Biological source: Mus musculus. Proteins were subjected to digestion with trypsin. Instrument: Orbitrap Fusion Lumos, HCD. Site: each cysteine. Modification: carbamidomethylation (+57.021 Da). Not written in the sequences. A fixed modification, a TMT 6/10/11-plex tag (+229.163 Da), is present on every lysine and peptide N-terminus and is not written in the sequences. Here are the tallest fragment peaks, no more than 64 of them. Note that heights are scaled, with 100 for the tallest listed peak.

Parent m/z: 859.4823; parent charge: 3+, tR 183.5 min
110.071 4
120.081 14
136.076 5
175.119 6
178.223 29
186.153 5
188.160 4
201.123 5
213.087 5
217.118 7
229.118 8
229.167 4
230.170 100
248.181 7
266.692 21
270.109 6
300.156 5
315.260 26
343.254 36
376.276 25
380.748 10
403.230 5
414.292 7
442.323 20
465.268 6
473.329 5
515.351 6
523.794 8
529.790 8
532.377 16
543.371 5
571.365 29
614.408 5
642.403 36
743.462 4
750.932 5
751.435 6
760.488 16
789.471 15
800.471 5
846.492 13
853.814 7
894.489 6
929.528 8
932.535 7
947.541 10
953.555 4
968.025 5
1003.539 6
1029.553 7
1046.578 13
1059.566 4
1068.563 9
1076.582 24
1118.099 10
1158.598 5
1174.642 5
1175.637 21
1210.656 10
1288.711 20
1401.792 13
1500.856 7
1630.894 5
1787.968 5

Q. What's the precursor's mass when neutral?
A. It is 2575.425 Da, since (m/z − 1.00728) × 3 gives that value.

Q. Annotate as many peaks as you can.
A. cleaved tag at 230.170, b1 at 343.254, b4 at 642.403, b3 at 571.365, a1 at 315.260, y1 at 376.276, b8 at 1076.582, y2^2+ at 266.692, b2 at 442.323, y2 at 532.377, y4 at 760.488, b5 at 789.471, immonium F at 120.081, b6 at 846.492, y7 at 1046.578, y4^2+ at 380.748, b7 at 947.541, y7^2+ at 523.794, b7-H2O at 929.528, VE internal at 229.118, y11 at 1500.856, y7-NH3 at 1029.553, parent-NH3^3+ at 853.814, y6 at 932.535, y16^2+ at 1003.539, y14^2+ at 894.489, y11^2+ isotope at 751.435, y2-NH3 at 515.351, a4 at 614.408, a3 at 543.371, y8-NH3 at 1158.598, y15^2+ at 968.025, y14 at 1787.968, y11^2+ at 750.932, VEA internal at 300.156, VE-CO internal at 201.123, y4-NH3 at 743.462

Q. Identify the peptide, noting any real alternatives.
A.
- IVEAFGTEVLLENGDIDRK - 99%

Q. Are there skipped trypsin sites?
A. 1 in total, after R18.